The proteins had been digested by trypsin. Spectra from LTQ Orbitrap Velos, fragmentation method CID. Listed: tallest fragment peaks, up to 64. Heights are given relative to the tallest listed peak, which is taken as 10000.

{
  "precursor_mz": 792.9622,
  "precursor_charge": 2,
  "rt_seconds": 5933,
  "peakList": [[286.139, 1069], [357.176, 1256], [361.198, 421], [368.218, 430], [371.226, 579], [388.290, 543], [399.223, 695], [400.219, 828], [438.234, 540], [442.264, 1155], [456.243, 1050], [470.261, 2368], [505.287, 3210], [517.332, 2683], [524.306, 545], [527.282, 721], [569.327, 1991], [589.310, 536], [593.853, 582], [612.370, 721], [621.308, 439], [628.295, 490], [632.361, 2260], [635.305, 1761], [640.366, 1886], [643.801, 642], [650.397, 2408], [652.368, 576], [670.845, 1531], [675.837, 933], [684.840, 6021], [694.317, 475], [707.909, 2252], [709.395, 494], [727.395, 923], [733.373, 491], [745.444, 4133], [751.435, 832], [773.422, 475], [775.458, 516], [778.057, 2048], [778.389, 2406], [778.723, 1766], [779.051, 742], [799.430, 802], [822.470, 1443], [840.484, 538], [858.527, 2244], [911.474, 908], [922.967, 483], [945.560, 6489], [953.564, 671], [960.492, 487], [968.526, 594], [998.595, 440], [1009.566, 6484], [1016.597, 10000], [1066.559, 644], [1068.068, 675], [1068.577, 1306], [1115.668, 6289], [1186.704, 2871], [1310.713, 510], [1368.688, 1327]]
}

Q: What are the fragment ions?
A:
286.139	b3
371.226	a4
388.290	y3
399.223	b4
442.264	a5
470.261	b5
517.332	y4
569.327	b6
593.853	y11++
612.370	a7
632.361	y5
640.366	b7
650.397	y12++
707.909	y13++
727.395	b8
745.444	y6
822.470	b9-H2O
840.484	b9
858.527	y7
945.560	y8
953.564	b10
998.595	y9-H2O
1016.597	y9
1115.668	y10
1186.704	y11
1310.713	b13

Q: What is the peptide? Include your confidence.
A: GIDLAVASIIN[Deamidated]ELKK (prob. 0.99)